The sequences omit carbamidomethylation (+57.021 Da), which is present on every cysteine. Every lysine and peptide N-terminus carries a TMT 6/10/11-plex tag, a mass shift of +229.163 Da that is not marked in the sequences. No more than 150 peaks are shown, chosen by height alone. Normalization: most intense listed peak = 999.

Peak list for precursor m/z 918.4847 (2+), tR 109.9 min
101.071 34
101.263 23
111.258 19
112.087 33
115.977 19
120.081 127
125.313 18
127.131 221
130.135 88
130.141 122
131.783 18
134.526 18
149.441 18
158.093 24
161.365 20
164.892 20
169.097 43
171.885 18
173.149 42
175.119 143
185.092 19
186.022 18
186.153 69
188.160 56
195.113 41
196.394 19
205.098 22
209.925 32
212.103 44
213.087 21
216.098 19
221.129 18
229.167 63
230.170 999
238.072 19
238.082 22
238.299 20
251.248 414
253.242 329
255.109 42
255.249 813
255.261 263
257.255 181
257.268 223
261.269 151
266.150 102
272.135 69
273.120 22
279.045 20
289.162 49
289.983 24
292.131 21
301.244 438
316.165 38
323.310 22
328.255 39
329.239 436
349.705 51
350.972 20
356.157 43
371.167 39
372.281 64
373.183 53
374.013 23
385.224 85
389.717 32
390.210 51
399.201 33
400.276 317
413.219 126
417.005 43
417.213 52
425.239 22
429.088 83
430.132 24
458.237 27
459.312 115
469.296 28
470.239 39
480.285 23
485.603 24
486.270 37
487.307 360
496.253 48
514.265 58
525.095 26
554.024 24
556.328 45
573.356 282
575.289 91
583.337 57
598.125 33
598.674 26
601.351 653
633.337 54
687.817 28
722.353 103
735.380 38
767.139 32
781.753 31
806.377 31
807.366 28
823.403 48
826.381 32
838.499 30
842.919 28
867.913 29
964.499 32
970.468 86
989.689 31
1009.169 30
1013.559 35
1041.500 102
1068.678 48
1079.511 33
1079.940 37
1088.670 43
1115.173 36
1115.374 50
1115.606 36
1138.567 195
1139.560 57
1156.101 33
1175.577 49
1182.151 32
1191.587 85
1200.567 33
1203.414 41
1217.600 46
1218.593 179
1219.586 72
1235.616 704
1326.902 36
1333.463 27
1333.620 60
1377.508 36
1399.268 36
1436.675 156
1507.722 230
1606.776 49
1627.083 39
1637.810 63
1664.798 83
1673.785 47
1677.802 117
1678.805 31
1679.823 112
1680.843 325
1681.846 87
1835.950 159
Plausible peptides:
- VASNPPAFTFGQTNR: 99%
Modifications: only the fixed ones
Chemical formula: C79[13C]4H127N22[15N]O24
Theoretical neutral mass: 1834.9529 Da
Precursor error: +1.1 ppm
Share of listed intensity explained: 55%
Bond coverage: 13 of 14
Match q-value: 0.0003
Species: Cyprinodon variegatus
Stretches of unproven order: G11-Q12
Marked peaks: 175.12 = y1, 289.16 = y2, 390.21 = y3, 575.29 = y5, 722.35 = y6, 823.40 = y7, 970.47 = y8, 1041.50 = y9, 1138.57 = y10, 1235.62 = y11, 1436.68 = y13, 1507.72 = y14, 329.24 = b1, 400.28 = b2, 487.31 = b3, 601.35 = b4, 1013.56 = b8, 158.09 = y1-NH3, 272.14 = y2-NH3, 373.18 = y3-NH3, 806.38 = y7-NH3, 1217.60 = y11-H2O, 1218.59 = y11-NH3, 469.30 = b3-H2O, 583.34 = b4-H2O, 301.24 = a1, 372.28 = a2, 459.31 = a3, 573.36 = a4, 1835.95 = precursor, 169.10 = internal PA, 195.11 = internal PP, 205.10 = internal FG, 212.10 = internal NP, 216.10 = internal TN, 255.11 = internal ASN-H2O, 266.15 = internal PPA, 273.12 = internal ASN, 316.17 = internal PAF, 413.22 = internal PPAF, 417.21 = internal PAFT, 514.27 = internal PPAFT, 101.07 = immonium Q, 112.09 = immonium R-NH3, 120.08 = immonium F, 230.17 = intact tag, 127.13 = reporter ion, 130.14 = reporter ion, 130.14 = reporter ion, 1219.59 = y11-NH3 13C

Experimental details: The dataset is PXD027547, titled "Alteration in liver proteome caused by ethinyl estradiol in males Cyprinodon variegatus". Material from Cyprinodon variegatus was analysed. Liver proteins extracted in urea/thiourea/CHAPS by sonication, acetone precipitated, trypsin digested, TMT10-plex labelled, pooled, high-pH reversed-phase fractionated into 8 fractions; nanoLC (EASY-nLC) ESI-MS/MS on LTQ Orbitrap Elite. The sample: run type: fraction series; material: liver; sex: male; TMT mix: 5 ethinyl estradiol 100 ng/L pools and 5 solvent control (DMSO) pools; time: 7 days exposure. The protease here was trypsin. MS/MS acquired on LTQ Orbitrap Elite.